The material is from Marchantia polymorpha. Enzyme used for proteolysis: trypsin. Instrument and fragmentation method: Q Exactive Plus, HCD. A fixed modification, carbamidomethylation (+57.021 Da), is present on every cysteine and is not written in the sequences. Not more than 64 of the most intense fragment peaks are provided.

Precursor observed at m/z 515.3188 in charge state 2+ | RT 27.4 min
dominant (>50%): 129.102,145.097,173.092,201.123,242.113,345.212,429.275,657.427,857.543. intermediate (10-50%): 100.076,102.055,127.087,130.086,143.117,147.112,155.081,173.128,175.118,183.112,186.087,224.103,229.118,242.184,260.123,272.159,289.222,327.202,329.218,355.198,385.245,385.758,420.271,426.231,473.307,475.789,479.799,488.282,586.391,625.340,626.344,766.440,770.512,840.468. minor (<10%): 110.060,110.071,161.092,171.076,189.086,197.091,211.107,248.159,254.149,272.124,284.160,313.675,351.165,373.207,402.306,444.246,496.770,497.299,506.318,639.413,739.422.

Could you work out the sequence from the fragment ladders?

Taking the precursor at m/z 515.3188 with its charge of 2+, we get a neutral mass of 1028.623 Da.

y ladder from the C-terminus, baseline water + proton = 19.018:
y1 147.112: +128.094 = K
y2 248.159: +101.047 = T
y3 345.212: +97.053 = P
y4 473.307: +128.095 = K
y5 586.391: +113.084 = L/I
y6 657.427: +71.036 = A
y7 770.512: +113.085 = L/I
y8 857.543: +87.031 = S
Intact peptide (MH+) less the final y ion: 172.09 = possibly A + T

b ions, from the N-terminus, starting at a proton (1.007):
b2 173.092: +172.085 = possibly A + T
b3 260.123: +87.031 = S
b4 373.207: +113.084 = L/I
b5 444.246: +71.039 = A

That gives [172.085 Da]SLALKPTK; these steps do not settle the rest. Any L could be I.

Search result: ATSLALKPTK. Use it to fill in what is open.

AT accounts for the 172.085 gap (calc. 172.085).
Its calculated mass is 1028.623 Da, and the precursor gives 1028.623.

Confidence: 99%
Ions assigned:
mz,ion
657.427,y(6)
345.212,y(3)
201.123,int(SL)
857.543,y(8)
242.113,b(3)-18
145.097,a(2)
129.102,y(1)-18
173.092,b(2)
429.275,y(8)^2
586.391,y(5)
183.112,int(SL-18)
272.159,int(SLA)
147.112,y(1)
473.307,y(4)
770.512,y(7)
173.128,int(SL-28)
479.799,y(9)^2
155.081,b(2)-18
327.202,y(3)-18
130.086,y(1)-17
355.198,b(4)-18
385.758,y(7)^2
385.245,int(SLAL)
420.271,y(8)-18^2
242.184,int(LK)
260.123,b(3)
329.218,y(6)^2
426.231,b(5)-18
444.246,b(5)
189.086,int(TS)
248.159,y(2)
373.207,b(4)
161.092,int(TS-28)
639.413,y(6)-18
171.076,int(TS-18)
254.149,int(SLA-18)